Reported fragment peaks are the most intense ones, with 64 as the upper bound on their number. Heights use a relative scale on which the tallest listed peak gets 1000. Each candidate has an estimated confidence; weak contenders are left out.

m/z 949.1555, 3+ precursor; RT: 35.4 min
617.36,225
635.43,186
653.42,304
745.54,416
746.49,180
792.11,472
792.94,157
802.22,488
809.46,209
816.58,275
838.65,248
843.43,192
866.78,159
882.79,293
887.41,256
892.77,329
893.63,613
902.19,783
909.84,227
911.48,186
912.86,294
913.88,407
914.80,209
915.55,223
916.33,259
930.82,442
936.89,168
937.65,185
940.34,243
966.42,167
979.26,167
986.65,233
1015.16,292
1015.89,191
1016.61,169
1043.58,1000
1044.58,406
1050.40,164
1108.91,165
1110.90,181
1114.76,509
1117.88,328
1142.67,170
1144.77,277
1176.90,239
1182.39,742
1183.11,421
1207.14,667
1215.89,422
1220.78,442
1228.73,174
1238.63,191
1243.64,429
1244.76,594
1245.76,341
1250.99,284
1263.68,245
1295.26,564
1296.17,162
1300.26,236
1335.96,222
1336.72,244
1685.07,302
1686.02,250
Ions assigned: {"1043.58": "y9", "902.19": "b17(2+)", "1182.39": "b22(2+)", "1295.26": "b24(2+)", "802.22": "b15(2+)", "792.11": "y14(2+)", "930.82": "b18(2+)", "1243.64": "y11", "745.54": "b14(2+)", "1044.58": "y9+i", "1117.88": "b21(2+)", "1263.68": "b12", "986.65": "y8", "909.84": "b25(3+)", "843.43": "b16-18(2+)", "1238.63": "b23(2+)", "1142.67": "y10"}
Peptide call: IPGHIELLGEGM(+15.99)PEITVGC(+57.02)TIEIIHT
Reliability: firm
Also possible: none close
Calculated monoisotopic mass: 2844.4402 Da
Precursor error: +1.6 ppm
Share of listed intensity explained: 36%
Bond coverage: 11 of 25
Protein match: PTS glucitol/sorbitol transporter subunit IIA (B2M23_04060, A0A0U2MC79)
Position in protein: 94-119
Observed mass: 2844.445 Da

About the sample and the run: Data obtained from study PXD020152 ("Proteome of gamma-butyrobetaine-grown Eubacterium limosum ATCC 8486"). Sample origin: Eubacterium limosum. The sample: strain: ATCC 8486; genome: CP019962.1; material: cells; treatment: gamma-butyrobetaine as growth substrate; dose: 50 mM; medium: defined anaerobic low salt medium. Protein digestion was performed with trypsin. Instrument = Orbitrap Fusion. Fragment m/z values are accurate only to about 0.5.